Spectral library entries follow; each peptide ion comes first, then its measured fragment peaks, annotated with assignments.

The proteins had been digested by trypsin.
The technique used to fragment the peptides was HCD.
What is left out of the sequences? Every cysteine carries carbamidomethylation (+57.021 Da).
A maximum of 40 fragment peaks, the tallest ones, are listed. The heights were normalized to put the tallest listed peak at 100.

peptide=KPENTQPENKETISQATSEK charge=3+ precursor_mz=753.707
129.102 12 y1-H2O
147.113 6 y1
175.119 2
215.055 19
215.068 11
226.155 3 b2
227.103 2
262.087 2
341.145 2 internal-PEN
355.198 2 b3
363.188 2 y3
410.300 2
452.216 3 b4-NH3
464.236 2 y4
535.273 7 y5
574.295 9
587.243 2
638.292 15
639.804 2 b11-NH3++
648.316 2 b11++
669.710 7
672.298 2
681.321 2 b6-NH3
688.539 3
689.323 100
698.347 15 b6
748.036 2 precursor-NH3+++
748.372 4 precursor-NH3+++ M+1
750.362 17 y7
781.394 3 y14++
842.358 2
863.446 7 y8
924.444 3 b8
964.502 16 y9
1017.999 2
1038.484 2 b9
1057.503 3 y19-NH3++
1066.011 8 y19++
1093.530 11 y10
2119.549 2
Reliability: firm, 99%